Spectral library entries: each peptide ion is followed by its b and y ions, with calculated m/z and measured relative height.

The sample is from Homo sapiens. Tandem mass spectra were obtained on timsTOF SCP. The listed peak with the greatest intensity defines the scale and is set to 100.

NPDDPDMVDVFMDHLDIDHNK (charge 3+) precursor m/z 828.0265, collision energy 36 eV
261.156 97 (y2+)
327.130 68 (b3+)
398.215 52 (y3+)
442.157 65 (b4+)
496.251 56 (y8++)
513.242 18 (y4+)
619.285 78 (y10++)
626.326 48 (y5+)
741.353 48 (y6+)
742.354 85 (y12++)
785.277 58 (b7+)
799.867 100 (y13++)
849.401 83 (y14++)
972.435 97 (y16++)
991.496 41 (y8+)
999.372 44 (b9+)
1020.961 41 (y17++)
1078.475 14 (y18++)
1106.522 52 (y9+)
1135.988 50 (y19++)

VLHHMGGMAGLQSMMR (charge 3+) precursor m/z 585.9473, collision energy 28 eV
487.278 38 (b4+)
496.234 61 (b10++)
524.232 47 (y4+)
552.776 100 (b11++)
652.291 59 (y5+)
765.375 26 (y6+)
772.341 29 (y14++)
828.883 42 (y15++)
991.460 34 (b10+)
1081.495 31 (y10+)
1269.557 19 (y12+)

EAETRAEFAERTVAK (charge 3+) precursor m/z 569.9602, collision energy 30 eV
418.266 43 (y4+)
431.177 55 (b4+)
461.261 65 (y8++)
561.301 53 (y10++)
574.367 37 (y5+)
689.875 33 (y12++)
745.865 49 (b13++)
754.397 41 (y13++)
774.447 25 (y7+)
781.384 100 (b14++)
787.358 23 (b7+)
789.915 35 (y14++)
921.515 22 (y8+)
934.427 23 (b8+)

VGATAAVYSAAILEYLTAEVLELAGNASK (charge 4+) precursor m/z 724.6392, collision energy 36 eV
400.219 71 (b5+)
419.225 77 (y4+)
471.256 54 (b6+)
476.246 70 (y5+)
547.283 64 (y6+)
570.325 37 (b7+)
660.367 56 (y7+)
708.391 59 (y14++)
733.388 73 (b8+)
789.410 43 (y8+)
820.420 52 (b9+)
891.457 85 (b10+)
902.494 56 (y9+)
962.494 42 (b11+)
1001.563 44 (y10+)
1075.578 49 (b12+)
1130.605 100 (y11+)
1201.642 30 (y12+)
1302.690 36 (y13+)

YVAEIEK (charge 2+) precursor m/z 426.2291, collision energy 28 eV
263.139 24 (b2+)
276.155 48 (y2+)
334.176 16 (b3+)
389.239 45 (y3+)
463.219 10 (b4+)
518.282 23 (y4+)
589.319 100 (y5+)
688.388 22 (y6+)

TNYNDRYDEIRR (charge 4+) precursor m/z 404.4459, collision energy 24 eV
287.177 8 (y4++)
426.222 84 (y6++)
573.347 79 (y4+)
688.374 100 (y5+)
700.339 73 (y10++)
764.332 33 (b6+)

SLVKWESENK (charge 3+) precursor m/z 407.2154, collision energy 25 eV
300.192 57 (b3+)
390.198 48 (y3+)
460.727 74 (y7++)
477.230 84 (y4+)
510.261 100 (y8++)
566.803 99 (y9++)
606.273 38 (y5+)
792.352 41 (y6+)
830.441 36 (b7+)
920.447 62 (y7+)

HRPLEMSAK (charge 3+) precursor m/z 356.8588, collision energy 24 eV
305.182 67 (y3+)
317.177 100 (b5++)
391.220 75 (b3+)
426.213 86 (b7++)
504.304 51 (b4+)
565.265 28 (y5+)
633.347 67 (b5+)
764.387 67 (b6+)

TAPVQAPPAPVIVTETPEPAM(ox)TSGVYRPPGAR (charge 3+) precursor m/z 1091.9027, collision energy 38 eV
369.213 36 (b4+)
497.272 100 (b5+)
497.283 47 (y5+)
568.309 60 (b6+)
665.362 31 (b7+)
1307.652 52 (y12+)
1353.700 53 (y26++)
1389.213 44 (b27++)
1389.218 35 (y27++)

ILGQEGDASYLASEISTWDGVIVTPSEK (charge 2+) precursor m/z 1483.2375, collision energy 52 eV
460.240 83 (y4+)
541.298 55 (b5+)
561.288 100 (y5+)
598.320 31 (b6+)
660.356 45 (y6+)
713.346 46 (b7+)
773.440 56 (y7+)
784.384 47 (b8+)
871.416 48 (b9+)
872.509 5 (y8+)
929.530 33 (y9+)
1034.479 54 (b10+)
1044.557 34 (y10+)
1147.563 33 (b11+)
1230.636 25 (y11+)
1305.632 5 (b13+)
1331.684 37 (y12+)
1418.716 30 (y13+)
1547.759 43 (b15+)

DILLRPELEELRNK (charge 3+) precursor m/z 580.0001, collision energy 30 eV
229.118 35 (b2+)
330.195 44 (y5++)
451.259 63 (y7++)
530.341 30 (y4+)
564.306 71 (y9++)
611.388 43 (b5+)
642.357 56 (y10++)
659.383 21 (y5+)
698.899 52 (y11++)
755.441 81 (y12++)
788.426 21 (y6+)
796.444 31 (b13++)
811.983 43 (y13++)
837.483 100 (b7+)
901.510 30 (y7+)
950.567 17 (b8+)
1127.605 14 (y9+)

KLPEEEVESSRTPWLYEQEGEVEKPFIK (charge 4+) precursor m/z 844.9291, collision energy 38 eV
242.186 50 (b2+)
430.766 57 (y7++)
477.743 65 (b8++)
495.287 39 (y8++)
504.318 29 (y4+)
523.798 100 (y9++)
588.319 65 (y10++)
597.324 32 (b5+)
632.413 36 (y5+)
652.348 65 (y11++)
726.367 47 (b6+)
761.456 56 (y6+)
798.401 25 (y13++)
834.915 32 (b14++)
860.524 20 (y7+)
891.457 40 (b15++)
954.478 32 (b8+)
972.989 42 (b16++)
989.567 29 (y8+)
1037.510 53 (b17++)
1046.588 91 (y9+)
1101.539 39 (b18++)
1166.061 22 (b19++)
1276.637 29 (y21++)
1308.627 22 (b22++)
1432.732 41 (y12+)

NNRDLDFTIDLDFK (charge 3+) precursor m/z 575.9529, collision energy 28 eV
294.181 32 (y2+)
364.670 53 (b6++)
385.194 34 (b3+)
409.208 50 (y3+)
488.728 67 (b8++)
500.221 48 (b4+)
522.292 65 (y4+)
557.277 5 (y9++)
613.305 45 (b5+)
613.819 82 (y10++)
637.319 100 (y5+)
728.332 33 (b6+)
750.403 47 (y6+)
851.451 55 (y7+)
875.401 30 (b7+)
976.448 38 (b8+)
998.519 21 (y8+)
1089.532 35 (b9+)

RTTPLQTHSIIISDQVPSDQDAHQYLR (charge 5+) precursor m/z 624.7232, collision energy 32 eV
288.203 30 (y2+)
358.696 33 (y5++)
359.204 28 (b3+)
394.214 29 (y6++)
451.266 55 (y3+)
468.257 49 (b8++)
511.773 94 (b9++)
568.315 100 (b10++)
569.341 26 (b5+)
573.270 39 (y9++)
579.325 41 (y4+)
616.786 43 (y10++)
624.857 46 (b11++)
665.313 92 (y11++)
681.399 80 (b12++)
697.399 13 (b6+)
714.847 44 (y12++)
716.384 37 (y5+)
724.915 36 (b13++)
782.428 33 (b14++)
787.421 38 (y6+)
798.447 24 (b7+)
846.457 38 (b15++)
902.448 25 (y7+)
935.506 20 (b8+)
1030.506 16 (y8+)
1145.533 11 (y9+)
1329.618 13 (y11+)
1361.790 16 (b12+)